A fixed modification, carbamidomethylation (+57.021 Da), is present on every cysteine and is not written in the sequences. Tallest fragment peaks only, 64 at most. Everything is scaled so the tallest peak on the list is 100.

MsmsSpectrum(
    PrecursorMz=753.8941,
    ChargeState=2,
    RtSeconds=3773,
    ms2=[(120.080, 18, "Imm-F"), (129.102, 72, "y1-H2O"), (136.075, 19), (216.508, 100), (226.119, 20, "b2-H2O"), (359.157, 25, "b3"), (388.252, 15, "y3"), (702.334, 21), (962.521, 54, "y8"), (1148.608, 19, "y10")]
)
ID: DKDSVAEFNILQK
Confidence: fairly high
PTMs: none
Formula: C66H107N17O23
Precursor mass error: +0.7 ppm
Share of listed intensity explained: 61%
Protein: Ribosome-binding ATPase YchF (ychF, A0AAX1K1Y5)
Protein positions: 160-172
Species: Streptococcus mutans
Neutral mass: 1505.774 Da
Residues whose order the peaks leave open: D1-D3, S4-V5, A6-I10, L11-K13

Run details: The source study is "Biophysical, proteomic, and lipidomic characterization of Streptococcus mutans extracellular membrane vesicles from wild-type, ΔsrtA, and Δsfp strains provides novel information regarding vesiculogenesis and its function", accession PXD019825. Organism(s): Streptococcus mutans serotype C. Bligh and Dyer protein extraction, trypsin/Lys-C digestion, nanoLC on C18 with a 260 min gradient, Q Exactive HF Orbitrap, label-free, data-dependent acquisition. Cleavage enzyme: trypsin. The mass spectrometer used for acquisition was Q Exactive HF.